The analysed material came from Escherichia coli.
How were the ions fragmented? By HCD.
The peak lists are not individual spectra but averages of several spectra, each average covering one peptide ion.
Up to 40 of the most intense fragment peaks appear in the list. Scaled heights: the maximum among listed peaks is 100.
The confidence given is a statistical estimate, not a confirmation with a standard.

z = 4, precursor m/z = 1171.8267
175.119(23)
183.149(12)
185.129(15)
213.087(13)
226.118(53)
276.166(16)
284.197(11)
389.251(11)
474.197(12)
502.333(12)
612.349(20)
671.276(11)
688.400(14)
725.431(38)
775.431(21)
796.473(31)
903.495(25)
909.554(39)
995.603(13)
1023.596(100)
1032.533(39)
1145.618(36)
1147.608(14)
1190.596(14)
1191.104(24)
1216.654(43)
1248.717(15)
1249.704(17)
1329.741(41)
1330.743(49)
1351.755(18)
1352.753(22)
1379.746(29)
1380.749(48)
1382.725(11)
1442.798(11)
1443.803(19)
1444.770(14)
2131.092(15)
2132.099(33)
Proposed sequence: LAVVSTANQDSPLMGEAISGASGFPIMGLDVWEHAYYLKFQN[Deamidated]R
Probability: 0.30
Also possible: LAVVSTAN[Deamidated]QDSPLMGEAISGASGFPIMGLDVWEHAYYLKFQNR - 0.30; none of these - 0.40
Localization is not certain.
Peak labels for the first candidate:
y1 175.12
b2 185.13
b3 284.20
y19++ 1191.10